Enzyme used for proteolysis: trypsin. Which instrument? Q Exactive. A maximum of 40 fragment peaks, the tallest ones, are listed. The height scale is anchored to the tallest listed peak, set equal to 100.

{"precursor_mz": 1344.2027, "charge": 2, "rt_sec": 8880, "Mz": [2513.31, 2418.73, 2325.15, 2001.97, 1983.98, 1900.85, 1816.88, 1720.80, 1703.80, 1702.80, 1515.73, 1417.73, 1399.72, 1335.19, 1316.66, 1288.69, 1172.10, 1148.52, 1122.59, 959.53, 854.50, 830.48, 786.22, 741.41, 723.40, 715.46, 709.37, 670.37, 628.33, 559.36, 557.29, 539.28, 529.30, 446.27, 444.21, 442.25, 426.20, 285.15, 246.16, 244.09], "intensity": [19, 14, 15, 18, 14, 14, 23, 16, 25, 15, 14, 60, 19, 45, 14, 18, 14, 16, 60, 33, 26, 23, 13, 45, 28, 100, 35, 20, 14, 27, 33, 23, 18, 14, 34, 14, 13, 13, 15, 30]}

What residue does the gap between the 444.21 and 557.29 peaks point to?
The gap amounts to 113.08; the matching residue is leucine or isoleucine (L/I) at residue mass 113.08.

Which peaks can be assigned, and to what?
y2	246.16
y4	446.27
y5	559.36
y6	715.46
y7	830.48
y8	959.53
y11	1288.69
y12	1417.73
y12(2+)	709.37
y15	1720.80
y20(2+)	1122.59
b4	444.21
b5	557.29
b6	670.37
b7	741.41
b8	854.50
b13	1399.72
y13-NH3	1515.73
y15-H2O	1702.80
y15-NH3	1703.80
y16-NH3	1816.88
b4-H2O	426.20
b5-H2O	539.28
b7-H2O	723.40
b21-H2O	2325.15
a5	529.30
parent-H2O(2+)	1335.19
internal QD	244.09

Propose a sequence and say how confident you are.
SLQDIIAILGMDELSEEDRLTVAR
Estimated probability: 0.99

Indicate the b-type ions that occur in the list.
b4, b5, b6, b7, b8 and b13.

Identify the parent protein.
ATP synthase subunit beta (ATP5F1B, A0A671YXY2), residues 446 to 469; the same sequence is also encoded elsewhere (other genes: 1).

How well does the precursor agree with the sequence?
The calculated m/z comes out at 1344.1996, for an error of +2.3 ppm.